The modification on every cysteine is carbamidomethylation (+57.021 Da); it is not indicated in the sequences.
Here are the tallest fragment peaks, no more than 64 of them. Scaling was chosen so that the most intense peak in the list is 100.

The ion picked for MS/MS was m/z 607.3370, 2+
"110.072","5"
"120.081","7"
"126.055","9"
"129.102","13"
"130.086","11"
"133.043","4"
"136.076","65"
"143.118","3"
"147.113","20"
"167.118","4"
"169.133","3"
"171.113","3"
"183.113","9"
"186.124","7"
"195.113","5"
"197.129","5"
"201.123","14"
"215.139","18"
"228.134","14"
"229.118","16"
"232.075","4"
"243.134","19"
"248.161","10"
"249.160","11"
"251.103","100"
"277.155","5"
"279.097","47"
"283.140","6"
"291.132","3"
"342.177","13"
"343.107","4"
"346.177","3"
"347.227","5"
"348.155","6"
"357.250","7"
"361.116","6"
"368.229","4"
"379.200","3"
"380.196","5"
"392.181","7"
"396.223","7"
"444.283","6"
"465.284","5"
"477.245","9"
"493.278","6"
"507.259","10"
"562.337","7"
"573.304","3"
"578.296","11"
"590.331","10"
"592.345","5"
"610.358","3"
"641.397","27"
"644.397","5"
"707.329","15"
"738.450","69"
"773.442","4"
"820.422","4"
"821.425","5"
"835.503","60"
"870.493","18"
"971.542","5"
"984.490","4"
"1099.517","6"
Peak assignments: y1+ +K at 147.113; y3+ +PI at 357.250; y4+ +S at 444.283; y6+ +SI at 644.397; y7+ +E at 773.442; y8+ +P at 870.493; y9+ +T at 971.542; b2+ +LE at 243.134; y1-H2O+ at 129.102; y1-NH3+ at 130.086; a2+ at 215.139
Candidates, best first: {"LETPESISPIK": "probable, 90%"}
PTMs: none; Bond coverage: 7 of 10; Protein match: PHD finger protein 14 isoform X1 (LOC118268447, A0A9R0F4J1); Species: Spodoptera frugiperda

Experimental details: Species listed for the study: Spodoptera frugiperda and Trichoplusia ni. The sample: strain: Sf21; material: cells; extract: tryptic peptides, high pH reversed-phase prefractionated; method: MaxQuant Andromeda peak list, HCD FTMS. Proteins were subjected to digestion with trypsin. The software merged each recognised isotope cluster into one peak at charge 1.